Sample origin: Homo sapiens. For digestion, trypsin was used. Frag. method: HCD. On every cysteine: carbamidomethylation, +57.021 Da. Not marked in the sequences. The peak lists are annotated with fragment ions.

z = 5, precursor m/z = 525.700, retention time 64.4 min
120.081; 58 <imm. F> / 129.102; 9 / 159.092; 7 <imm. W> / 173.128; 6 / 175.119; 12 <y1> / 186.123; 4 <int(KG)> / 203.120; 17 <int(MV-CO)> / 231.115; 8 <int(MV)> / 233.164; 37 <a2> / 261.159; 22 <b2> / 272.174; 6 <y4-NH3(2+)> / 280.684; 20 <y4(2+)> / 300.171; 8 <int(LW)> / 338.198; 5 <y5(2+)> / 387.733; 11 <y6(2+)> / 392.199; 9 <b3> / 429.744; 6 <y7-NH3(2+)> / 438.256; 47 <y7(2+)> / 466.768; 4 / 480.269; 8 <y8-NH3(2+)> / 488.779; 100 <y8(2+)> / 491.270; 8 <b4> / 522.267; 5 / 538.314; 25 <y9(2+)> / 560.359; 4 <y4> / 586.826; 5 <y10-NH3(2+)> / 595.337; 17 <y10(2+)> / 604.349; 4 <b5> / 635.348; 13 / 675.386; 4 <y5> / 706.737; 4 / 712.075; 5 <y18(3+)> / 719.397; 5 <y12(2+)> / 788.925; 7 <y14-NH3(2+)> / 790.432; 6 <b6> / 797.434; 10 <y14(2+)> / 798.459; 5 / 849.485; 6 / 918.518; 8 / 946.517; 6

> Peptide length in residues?
The peptide has 22 residues.

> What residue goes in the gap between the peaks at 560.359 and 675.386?
gap=115.027; residue=aspartate (D); residue mass=115.027

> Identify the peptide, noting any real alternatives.
LFMVLWLKGVTFNVTTVDTKRR (confidence 99%)

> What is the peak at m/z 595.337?
That's y10(2+) at m/z 595.337, in other words the last 10 residues (NVTTVDTKRR), charge 2+.

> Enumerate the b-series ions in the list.
b2, b3, b4, b5 and b6.

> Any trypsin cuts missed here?
3 skipped, after K8, K20 and R21.